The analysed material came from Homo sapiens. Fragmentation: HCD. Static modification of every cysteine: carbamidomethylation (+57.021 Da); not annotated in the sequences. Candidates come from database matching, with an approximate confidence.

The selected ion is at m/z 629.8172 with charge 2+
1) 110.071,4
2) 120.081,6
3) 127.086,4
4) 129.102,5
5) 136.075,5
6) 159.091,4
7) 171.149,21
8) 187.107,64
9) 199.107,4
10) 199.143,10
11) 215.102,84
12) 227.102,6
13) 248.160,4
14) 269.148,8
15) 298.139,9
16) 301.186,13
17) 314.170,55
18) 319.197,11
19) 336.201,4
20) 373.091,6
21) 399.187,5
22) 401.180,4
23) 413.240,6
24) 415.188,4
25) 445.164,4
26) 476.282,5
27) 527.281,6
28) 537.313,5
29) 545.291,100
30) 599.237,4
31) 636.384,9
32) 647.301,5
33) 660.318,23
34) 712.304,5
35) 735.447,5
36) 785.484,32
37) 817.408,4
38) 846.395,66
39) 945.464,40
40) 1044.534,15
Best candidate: DVVVWDPEATK, almost certain, 99%
Mods: none | Formula: C57H87N13O19 | Calculated mass: 1257.6241 Da | Share of listed intensity explained: 83% | Organism: Homo sapiens
Interpreted peaks: 129.102 (y1-H2O) | 159.091 (imm W) | 171.149 (internal-VV-CO) | 187.107 (a2) | 199.107 (internal-PE-CO) | 199.143 (internal-VV) | 215.102 (b2) | 227.102 (internal-PE) | 248.160 (y2) | 298.139 (internal-PEA) | 301.186 (y3-H2O) | 314.170 (b3) | 319.197 (y3) | 399.187 (internal-PEAT) | 401.180 (internal-VWD) | 413.240 (b4) | 415.188 (y7-NH3²⁺) | 527.281 (y5-H2O) | 545.291 (y5) | 660.318 (y6) | 846.395 (y7) | 945.464 (y8) | 1044.534 (y9)